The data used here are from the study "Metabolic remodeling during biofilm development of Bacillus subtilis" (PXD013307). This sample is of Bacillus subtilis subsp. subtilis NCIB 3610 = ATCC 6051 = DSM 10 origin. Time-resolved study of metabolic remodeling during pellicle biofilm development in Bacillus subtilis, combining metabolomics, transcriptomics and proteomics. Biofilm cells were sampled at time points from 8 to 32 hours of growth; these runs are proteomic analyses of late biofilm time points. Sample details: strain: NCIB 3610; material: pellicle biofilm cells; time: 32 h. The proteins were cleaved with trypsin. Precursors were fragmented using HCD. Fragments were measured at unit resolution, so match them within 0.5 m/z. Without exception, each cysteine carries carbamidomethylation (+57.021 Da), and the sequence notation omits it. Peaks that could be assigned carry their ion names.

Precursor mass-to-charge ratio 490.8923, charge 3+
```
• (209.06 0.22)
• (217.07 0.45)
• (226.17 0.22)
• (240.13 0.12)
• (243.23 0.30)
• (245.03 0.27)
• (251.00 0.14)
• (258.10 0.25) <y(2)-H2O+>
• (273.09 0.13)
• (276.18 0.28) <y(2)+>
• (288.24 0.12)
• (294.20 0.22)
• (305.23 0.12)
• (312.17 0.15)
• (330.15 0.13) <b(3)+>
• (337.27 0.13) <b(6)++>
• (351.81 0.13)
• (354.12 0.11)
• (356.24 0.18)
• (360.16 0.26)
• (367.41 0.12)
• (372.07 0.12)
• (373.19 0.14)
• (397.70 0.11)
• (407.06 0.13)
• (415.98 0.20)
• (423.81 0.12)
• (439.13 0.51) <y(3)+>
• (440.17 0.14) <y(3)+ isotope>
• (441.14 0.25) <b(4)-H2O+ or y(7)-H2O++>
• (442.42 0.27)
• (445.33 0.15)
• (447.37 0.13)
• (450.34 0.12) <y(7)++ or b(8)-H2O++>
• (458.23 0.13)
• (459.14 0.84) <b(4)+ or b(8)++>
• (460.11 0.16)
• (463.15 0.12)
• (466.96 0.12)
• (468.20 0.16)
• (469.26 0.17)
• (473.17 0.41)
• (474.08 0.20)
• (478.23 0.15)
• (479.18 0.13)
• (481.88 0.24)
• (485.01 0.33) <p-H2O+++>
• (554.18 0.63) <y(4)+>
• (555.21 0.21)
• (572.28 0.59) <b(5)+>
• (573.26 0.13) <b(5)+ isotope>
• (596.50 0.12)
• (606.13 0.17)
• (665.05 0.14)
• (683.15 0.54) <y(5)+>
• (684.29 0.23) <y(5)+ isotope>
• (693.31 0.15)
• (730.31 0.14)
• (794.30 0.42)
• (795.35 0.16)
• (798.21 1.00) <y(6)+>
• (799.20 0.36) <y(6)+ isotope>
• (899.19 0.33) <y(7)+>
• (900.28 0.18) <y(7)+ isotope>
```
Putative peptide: NKSELTDEDYEK
Certainty: firm
Could also be: none in contention
Modifications: none
Calculated monoisotopic mass: 1469.6522 Da
Error: +2.0 ppm
Backbone bonds with an ion: 7 of 11
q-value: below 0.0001
Protein match: Chaperone protein HtpG (htpG, P46208)
Protein positions: 242-253
Taxon: Bacillus subtilis
Residues the ladder does not order: N1-S3, E4-L5, E11-K12